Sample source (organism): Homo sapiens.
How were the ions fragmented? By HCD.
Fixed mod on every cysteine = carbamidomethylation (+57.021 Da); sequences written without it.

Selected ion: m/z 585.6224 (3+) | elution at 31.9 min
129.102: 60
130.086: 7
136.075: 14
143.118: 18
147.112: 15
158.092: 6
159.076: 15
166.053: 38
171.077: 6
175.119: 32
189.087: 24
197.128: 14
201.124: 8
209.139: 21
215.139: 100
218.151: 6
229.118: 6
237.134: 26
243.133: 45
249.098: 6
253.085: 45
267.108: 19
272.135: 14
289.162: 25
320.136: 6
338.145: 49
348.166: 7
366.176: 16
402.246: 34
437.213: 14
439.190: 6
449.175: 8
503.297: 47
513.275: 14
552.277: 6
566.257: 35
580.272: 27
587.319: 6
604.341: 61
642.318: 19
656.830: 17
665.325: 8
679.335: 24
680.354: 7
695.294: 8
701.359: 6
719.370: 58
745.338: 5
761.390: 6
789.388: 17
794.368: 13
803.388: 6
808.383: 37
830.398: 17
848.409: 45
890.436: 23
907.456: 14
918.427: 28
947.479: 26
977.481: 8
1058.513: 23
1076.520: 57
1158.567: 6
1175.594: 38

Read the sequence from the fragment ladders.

The precursor appears at m/z 585.6224 with charge 3+; its neutral mass is 1753.845 Da.

y series, reading in from the C-terminus, initial value water plus a proton (19.018):
y1 175.119: +156.101 = R
y2 289.162: +114.043 = N
y3 402.246: +113.084 = L/I
y4 503.297: +101.051 = T
y5 604.341: +101.044 = T
y6 719.370: +115.029 = D
y7 848.409: +129.039 = E
y8 947.479: +99.070 = V
y9 1076.520: +129.041 = E
y10 1175.594: +99.074 = V
The whole peptide (MH+) lies 579.26 above the last y ion, matching a gap, left open

Reading from the N-terminal end, the b series starts at a proton (1.007):
b2 243.133: +242.126 = possibly E + L/I, or K + N (order not shown)
b? 580.272: +337.139 = a gap, left open
b? 679.335: +99.063 = V
b? 808.383: +129.048 = E
b? 907.456: +99.073 = V

Reading, N- to C-terminus: (242.126 Da)(337.139 Da)VEVEDTTLNR (unresolved stretches are given as masses). Mass does not tell L from I, so L stands for either.

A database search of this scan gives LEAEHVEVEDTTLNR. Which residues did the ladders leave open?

LE accounts for the 242.126 gap (calc. 242.127).
AEH accounts for the 337.139 gap (calc. 337.139).
The peptide's calculated mass is 1753.848 Da.

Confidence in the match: high, 99%
What each peak is: y1-NH3 = 158.092, y1 = 175.119, internal-VE-CO = 201.124, internal-HV-CO = 209.139, a2 = 215.139, internal-VE = 229.118, internal-HV = 237.134, b2 = 243.133, internal-EH-H2O = 249.098, internal-EH = 267.108, y2-NH3 = 272.135, y2 = 289.162, internal-AEH-H2O = 320.136, internal-AEH = 338.145, internal-EHV-H2O = 348.166, internal-EHV = 366.176, y3 = 402.246, internal-AEHV = 437.213, y4 = 503.297, a5 = 552.277, b5 = 580.272, y5-NH3 = 587.319, y5 = 604.341, y11^2 = 656.830, b6 = 679.335, y6-H2O = 701.359, y6 = 719.370, b7 = 808.383, y7-H2O = 830.398, y7 = 848.409, b8 = 907.456, y8 = 947.479, y9-H2O = 1058.513, y9 = 1076.520, y10-NH3 = 1158.567, y10 = 1175.594